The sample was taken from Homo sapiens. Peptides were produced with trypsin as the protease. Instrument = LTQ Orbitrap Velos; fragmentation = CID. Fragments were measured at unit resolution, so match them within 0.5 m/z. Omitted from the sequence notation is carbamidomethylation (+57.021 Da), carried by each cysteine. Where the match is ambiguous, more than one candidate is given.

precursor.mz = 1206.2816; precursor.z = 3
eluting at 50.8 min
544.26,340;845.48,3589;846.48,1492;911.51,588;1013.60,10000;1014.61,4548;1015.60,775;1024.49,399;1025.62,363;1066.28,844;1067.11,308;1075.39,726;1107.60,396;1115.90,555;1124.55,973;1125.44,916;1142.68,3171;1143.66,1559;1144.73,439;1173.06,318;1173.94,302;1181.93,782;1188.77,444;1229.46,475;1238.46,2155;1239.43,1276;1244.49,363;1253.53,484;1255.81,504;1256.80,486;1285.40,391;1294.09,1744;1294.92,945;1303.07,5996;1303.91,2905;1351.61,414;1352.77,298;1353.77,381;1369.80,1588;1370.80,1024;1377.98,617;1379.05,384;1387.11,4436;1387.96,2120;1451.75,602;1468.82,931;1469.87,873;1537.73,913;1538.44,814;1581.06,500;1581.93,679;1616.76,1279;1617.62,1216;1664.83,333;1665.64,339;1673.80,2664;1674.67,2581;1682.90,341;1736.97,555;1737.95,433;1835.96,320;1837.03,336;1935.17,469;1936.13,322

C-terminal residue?
Arginine (R)

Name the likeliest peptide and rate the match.
AYANDKFTPSEQVEGVVVTLVNLEPAPGFSANPR
Posterior probability: 0.99

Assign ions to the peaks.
{"y5": 544.26, "y8": 845.48, "y10": 1013.60, "y11": 1142.68, "y12": 1255.81, "y13": 1369.80, "y14": 1468.82, "y15": 1581.93, "y26^2+": 1353.77, "b8": 911.51, "b13": 1451.75, "b16": 1736.97, "b17": 1835.96, "b23^2+": 1238.46, "b24^2+": 1303.07, "b26^2+": 1387.11, "b29^2+": 1537.73, "b30^2+": 1581.06, "b31^2+": 1616.76, "b32^2+": 1673.80, "b20-H2O^2+": 1066.28, "b24-H2O^2+ or b24-NH3^2+": 1294.09, "y8 iso1": 846.48, "y10 iso1": 1014.61, "y11 iso1": 1143.66, "y12 iso1": 1256.80, "y13 iso1": 1370.80, "y14 iso1": 1469.87, "b16 iso1": 1737.95, "b17 iso1": 1837.03}

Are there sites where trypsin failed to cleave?
Missed cleavage count: 1; located after K6.

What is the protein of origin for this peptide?
Cartilage intermediate layer protein 2 (CILP2, Q8IUL8), residues 743 to 776.

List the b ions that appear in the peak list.
b8, b13, b16, b17, b23, b24, b26, b29, b30, b31 and b32.

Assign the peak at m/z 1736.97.
The peak at m/z 1736.97 belongs to b16, i.e. the first 16 residues (AYANDKFTPSEQVEGV), charge 1+.